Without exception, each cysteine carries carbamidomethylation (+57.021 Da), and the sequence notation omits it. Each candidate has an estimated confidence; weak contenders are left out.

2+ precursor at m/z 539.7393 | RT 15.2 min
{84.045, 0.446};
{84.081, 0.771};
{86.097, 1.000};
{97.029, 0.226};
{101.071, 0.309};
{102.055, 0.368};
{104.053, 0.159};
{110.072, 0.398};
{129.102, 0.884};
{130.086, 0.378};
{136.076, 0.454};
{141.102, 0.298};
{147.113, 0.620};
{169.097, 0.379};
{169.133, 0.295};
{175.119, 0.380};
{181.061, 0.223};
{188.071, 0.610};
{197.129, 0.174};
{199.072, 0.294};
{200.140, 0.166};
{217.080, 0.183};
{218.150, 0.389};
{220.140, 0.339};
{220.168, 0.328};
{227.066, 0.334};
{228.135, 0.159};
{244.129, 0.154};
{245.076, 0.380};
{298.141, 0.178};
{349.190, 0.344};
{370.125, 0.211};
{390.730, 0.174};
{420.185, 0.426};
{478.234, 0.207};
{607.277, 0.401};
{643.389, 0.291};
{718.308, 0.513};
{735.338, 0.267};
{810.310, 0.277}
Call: EDVQEEMAK
Match probability: 99%
Molecular formula: C43H71N11O19S
Theoretical neutral mass: 1077.4648 Da
Mass error: -0.7 ppm
Share of listed intensity explained: 49%
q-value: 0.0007
Organism: Plasmodium falciparum
Residues whose order the peaks leave open: E1-D2
Fragment annotation: immonium E-H2O = 84.045 | immonium K-NH3 = 84.081 | immonium Q = 101.071 | a(1) = 102.055 | immonium M = 104.053 | y(1)-H2O = 129.102 | y(1)-NH3 = 130.086 | y(1) = 147.113 | y(2)-H2O = 200.140 | a(2) = 217.080 | y(2) = 218.150 | b(2)-H2O = 227.066 | b(2) = 245.076 | y(3) = 349.190 | y(4) = 478.234 | y(5) = 607.277 | y(6)-NH3 = 718.308 | y(6) = 735.338

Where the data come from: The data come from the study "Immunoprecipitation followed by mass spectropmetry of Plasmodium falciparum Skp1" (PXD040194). Sample origin: Plasmodium falciparum 3D7. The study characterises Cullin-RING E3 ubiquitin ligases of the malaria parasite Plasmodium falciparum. Enzyme: trypsin. Spectra were recorded on Q Exactive HF using HCD fragmentation.